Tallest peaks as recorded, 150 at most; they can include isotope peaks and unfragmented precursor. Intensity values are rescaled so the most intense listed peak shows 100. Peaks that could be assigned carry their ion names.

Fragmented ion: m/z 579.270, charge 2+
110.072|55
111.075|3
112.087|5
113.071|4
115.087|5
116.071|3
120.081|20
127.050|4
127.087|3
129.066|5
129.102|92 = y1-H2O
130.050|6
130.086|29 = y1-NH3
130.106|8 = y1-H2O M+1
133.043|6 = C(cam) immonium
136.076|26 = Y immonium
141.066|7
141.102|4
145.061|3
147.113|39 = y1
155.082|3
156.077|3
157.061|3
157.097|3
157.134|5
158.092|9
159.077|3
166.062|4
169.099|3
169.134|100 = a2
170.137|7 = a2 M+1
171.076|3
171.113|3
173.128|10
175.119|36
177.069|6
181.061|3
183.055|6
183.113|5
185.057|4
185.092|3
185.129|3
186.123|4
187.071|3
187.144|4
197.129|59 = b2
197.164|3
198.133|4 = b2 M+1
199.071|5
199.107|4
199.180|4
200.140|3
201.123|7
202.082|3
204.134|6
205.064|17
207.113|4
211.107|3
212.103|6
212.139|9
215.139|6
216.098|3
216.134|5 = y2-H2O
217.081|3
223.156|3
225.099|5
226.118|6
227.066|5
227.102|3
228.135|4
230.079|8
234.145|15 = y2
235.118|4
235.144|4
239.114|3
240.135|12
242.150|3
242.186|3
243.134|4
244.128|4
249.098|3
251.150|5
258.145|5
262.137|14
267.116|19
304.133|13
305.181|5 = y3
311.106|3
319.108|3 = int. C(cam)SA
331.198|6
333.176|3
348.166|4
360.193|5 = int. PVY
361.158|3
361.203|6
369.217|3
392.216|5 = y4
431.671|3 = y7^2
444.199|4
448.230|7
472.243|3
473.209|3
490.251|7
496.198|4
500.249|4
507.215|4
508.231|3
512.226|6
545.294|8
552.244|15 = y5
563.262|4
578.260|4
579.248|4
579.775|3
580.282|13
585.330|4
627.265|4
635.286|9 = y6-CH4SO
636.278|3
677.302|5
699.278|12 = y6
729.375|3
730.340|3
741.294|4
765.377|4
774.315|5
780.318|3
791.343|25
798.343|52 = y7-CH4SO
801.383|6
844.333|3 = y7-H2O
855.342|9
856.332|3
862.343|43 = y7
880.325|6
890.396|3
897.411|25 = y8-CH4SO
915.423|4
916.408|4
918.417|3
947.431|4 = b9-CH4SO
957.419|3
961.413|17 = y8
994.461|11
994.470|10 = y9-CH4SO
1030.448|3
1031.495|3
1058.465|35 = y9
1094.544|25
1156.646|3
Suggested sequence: VPVYM(ox)C(cam)SASK, 99%
Modifications: oxidation on M5 and carbamidomethylation on C6; Elemental formula: C49H80N12O16S2; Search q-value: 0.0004; Neutral mass: 1156.525 Da

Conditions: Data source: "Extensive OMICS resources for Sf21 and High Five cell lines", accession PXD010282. The study covers Spodoptera frugiperda and Trichoplusia ni. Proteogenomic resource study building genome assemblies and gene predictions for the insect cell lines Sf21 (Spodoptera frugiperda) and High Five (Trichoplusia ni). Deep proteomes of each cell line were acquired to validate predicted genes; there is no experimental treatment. Experimental condition: strain: Sf21; material: cells; extract: tryptic peptides, high pH reversed-phase prefractionated; method: MaxQuant Andromeda peak list, HCD FTMS. The protease here was trypsin. Processing: isotope clusters collapsed and converted to charge 1; other peaks left as measured.